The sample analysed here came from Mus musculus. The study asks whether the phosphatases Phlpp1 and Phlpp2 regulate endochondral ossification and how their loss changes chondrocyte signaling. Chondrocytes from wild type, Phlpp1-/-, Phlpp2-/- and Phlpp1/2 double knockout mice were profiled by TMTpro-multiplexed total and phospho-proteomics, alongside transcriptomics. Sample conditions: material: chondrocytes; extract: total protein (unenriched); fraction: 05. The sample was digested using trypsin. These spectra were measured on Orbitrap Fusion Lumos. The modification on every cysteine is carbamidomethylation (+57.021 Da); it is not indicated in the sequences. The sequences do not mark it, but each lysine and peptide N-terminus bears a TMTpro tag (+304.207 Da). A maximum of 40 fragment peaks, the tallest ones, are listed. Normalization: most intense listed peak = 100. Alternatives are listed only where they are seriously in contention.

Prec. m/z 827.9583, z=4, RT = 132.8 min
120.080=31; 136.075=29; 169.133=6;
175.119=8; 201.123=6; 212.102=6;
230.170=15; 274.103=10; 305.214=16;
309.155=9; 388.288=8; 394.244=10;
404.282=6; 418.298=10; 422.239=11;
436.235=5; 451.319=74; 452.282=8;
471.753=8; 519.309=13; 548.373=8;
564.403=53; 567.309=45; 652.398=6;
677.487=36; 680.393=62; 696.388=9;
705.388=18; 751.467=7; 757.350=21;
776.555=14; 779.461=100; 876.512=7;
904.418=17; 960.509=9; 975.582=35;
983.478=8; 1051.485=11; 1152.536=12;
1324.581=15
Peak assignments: y1 at 451.319, y2 at 564.403, y3 at 677.487, y4 at 776.555, b1 at 452.282, b2 at 567.309, b3 at 680.393, b4 at 779.461, b5 at 876.512, b6 at 975.582, a3 at 652.398, a4 at 751.467, int. PN at 212.102, int. TGD at 274.103, int. PPN at 309.155, int. PPNL at 422.239, Imm-F at 120.080, Imm-Y at 136.075, tag ion at 305.214
First choice: FDLVPVPPNLYGDFFTGDAYVILK - 90%
PTMs: only the fixed ones; Error: +0.3 ppm; Matched intensity: 71%; Backbone bonds with an ion: 10 of 23; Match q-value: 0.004; Observed mass: 3307.804 Da